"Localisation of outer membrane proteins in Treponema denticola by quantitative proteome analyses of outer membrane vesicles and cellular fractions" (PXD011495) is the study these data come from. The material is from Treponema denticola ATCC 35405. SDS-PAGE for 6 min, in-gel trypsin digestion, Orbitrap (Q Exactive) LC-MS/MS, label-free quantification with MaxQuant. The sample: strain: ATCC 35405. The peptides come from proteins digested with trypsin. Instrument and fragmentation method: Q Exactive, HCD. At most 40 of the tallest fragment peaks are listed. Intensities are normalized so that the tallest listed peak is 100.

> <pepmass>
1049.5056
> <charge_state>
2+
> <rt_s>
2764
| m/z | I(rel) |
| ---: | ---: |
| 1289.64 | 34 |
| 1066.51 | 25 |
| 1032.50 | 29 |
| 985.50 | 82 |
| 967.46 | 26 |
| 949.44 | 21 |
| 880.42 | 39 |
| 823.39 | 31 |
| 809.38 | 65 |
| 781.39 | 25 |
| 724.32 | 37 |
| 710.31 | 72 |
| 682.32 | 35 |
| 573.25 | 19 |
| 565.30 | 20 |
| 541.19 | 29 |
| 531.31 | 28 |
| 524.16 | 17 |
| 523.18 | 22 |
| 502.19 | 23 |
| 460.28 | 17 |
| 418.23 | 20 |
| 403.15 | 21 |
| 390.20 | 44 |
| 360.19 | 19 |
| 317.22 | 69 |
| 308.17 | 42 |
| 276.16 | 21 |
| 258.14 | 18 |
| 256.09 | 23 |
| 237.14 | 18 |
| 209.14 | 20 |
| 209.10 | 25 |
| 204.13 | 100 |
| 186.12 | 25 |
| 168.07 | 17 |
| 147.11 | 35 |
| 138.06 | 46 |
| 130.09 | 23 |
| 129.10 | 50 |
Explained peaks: 147.11 y1, 204.13 y2, 317.22 y3, 460.28 y4, 531.31 y5, 1032.50 y10, 1289.64 y13, 403.15 b4, 573.25 b6, 710.31 b7, 809.38 b8, 880.42 b9, 1066.51 b11, 129.10 y1-H2O, 130.09 y1-NH3, 186.12 y2-H2O, 256.09 b3-H2O, 949.44 b10-H2O, 682.32 a7, 781.39 a8, 209.10 int(AH), 209.14 int(HV-CO), 237.14 int(HV), 258.14 int(VAS), 308.17 int(VAH)
Best candidate: GSEEVAHVASVSANNDAE[Methyl]IGK (probable)
Molecular formula: C86H140N26O35; Calculated monoisotopic mass: 2096.9974 Da; Precursor mass error: -0.4 ppm; Explained intensity: 66%; Backbone bonds with an ion: 11 of 20; Protein's organism: Treponema denticola; Residues whose order the peaks leave open: G1-E4, V5-A6, S10-V11, S12-D16